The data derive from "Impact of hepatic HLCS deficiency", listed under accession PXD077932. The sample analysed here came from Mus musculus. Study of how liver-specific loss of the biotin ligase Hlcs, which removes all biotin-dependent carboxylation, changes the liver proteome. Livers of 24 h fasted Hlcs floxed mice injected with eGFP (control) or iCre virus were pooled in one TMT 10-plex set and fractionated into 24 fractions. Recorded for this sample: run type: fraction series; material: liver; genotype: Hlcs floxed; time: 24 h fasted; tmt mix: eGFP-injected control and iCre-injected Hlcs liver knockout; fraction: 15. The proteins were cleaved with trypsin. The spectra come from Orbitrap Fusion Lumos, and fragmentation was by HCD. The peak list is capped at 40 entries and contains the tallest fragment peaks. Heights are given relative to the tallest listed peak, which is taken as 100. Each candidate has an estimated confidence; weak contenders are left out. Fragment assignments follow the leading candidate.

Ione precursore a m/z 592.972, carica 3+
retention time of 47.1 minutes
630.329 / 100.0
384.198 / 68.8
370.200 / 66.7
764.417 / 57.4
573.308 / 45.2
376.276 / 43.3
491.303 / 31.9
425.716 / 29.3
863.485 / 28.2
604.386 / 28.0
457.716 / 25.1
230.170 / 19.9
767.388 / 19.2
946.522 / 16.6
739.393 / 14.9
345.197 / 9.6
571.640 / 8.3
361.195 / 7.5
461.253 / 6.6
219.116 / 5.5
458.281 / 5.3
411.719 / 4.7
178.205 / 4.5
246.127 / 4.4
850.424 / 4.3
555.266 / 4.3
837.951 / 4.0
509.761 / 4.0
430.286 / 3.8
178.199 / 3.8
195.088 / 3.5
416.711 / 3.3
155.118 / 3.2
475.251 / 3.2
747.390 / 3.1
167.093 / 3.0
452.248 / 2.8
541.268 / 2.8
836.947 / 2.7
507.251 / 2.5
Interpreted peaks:
* 630.329 = b4
* 384.198 = b5 2+
* 764.417 = y4
* 573.308 = b3
* 376.276 = y1
* 491.303 = y2
* 863.485 = y5
* 604.386 = y3
* 457.716 = b6 2+
* 230.170 = whole tag
* 767.388 = b5
* 946.522 = y6-CH4SO
* 739.393 = a5
* 345.197 = b1
* 571.640 = prec-CH4SO 3+
* 458.281 = b2
* 850.424 = b6-CH4SO
* 430.286 = a2
* 195.088 = GH internal
* 747.390 = y4-NH3
* 167.093 = GH-CO internal
* 507.251 = b7 2+
Peptide: [TMT6plex]-DIDGHM[Oxidation]VC[Carbamidomethyl]LDK[TMT6plex]
Probability correct: 99%
Alternative assignments: -
Chemical formula: C69[13C]8H127N17[15N]2O24S2
Matched intensity: 77%
Backbone bonds with an ion: 10 of 10
Source protein: Phospholipid hydroperoxide glutathione peroxidase GPX4 (Gpx4, O70325)
Residues: 48-58
Observed mass: 1775.894 Da
Residues the ladder does not order: none